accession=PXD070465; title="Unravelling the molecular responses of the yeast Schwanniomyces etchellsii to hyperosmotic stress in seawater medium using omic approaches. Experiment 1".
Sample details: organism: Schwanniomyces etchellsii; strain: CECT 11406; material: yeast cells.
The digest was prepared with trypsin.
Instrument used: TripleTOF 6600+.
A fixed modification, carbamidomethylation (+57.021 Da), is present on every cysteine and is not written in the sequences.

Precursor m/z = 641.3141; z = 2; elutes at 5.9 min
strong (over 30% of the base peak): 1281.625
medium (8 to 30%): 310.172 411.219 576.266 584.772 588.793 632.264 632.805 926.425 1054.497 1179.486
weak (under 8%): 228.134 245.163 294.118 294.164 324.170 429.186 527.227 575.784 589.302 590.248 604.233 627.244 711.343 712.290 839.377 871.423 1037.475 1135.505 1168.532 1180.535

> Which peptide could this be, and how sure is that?
1) INQSQYHTYK	high

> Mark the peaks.
228.134 = b2, 310.172 = y2, 411.219 = y3, 429.186 = int QYH, 576.266 = y9-NH3++, 584.772 = y9++, 632.805 = prec-NH3++, 711.343 = y5, 871.423 = b7, 926.425 = y7, 1037.475 = y8-NH3, 1054.497 = y8, 1135.505 = b9, 1168.532 = y9

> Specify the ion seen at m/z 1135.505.
It is b9 at m/z 1135.505: the first 9 residues (INQSQYHTY), charge 1+.

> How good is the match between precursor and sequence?
By calculation the m/z is 641.3148, which means an error of -1.0 ppm.

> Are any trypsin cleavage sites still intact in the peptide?
Missed cleavages: none.